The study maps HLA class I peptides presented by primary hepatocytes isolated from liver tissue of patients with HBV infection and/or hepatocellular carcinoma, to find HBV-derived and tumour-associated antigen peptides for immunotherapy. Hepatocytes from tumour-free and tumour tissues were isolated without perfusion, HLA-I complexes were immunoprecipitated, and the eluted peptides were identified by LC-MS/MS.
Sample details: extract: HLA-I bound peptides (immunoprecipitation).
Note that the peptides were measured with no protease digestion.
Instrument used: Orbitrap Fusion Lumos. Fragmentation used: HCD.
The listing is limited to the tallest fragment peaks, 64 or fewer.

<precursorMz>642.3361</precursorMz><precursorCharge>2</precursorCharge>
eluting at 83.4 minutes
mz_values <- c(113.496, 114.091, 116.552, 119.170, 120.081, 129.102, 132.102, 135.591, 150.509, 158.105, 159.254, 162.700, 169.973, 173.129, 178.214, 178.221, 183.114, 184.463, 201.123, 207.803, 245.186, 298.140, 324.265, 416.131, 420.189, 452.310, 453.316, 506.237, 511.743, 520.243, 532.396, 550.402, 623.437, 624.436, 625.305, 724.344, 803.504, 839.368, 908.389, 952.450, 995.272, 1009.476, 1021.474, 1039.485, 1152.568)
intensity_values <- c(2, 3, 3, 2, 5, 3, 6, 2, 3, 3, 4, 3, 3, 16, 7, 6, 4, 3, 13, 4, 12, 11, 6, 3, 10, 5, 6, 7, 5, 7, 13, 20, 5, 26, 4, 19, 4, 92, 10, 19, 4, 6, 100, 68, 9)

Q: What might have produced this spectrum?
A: YRADFADISIL - very high, 99%

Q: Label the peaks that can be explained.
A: 1021.474 b9-H2O+, 839.368 b7+, 1039.485 b9+, 724.344 b6+, 952.450 b8+, 173.129 IS-CO internal, 201.123 IS internal, 245.186 y2+, 420.189 b7++, 1152.568 b10+, 506.237 b4+, 520.243 b9++, 132.102 y1+, 120.081 Imm-F, 183.114 IS-H2O internal, 114.091 y1-H2O+

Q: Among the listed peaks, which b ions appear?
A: b4, b6, b7, b8, b9 and b10.

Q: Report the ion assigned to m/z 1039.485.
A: m/z 1039.485 corresponds to b9+, i.e. the first 9 residues (YRADFADIS), charge 1+.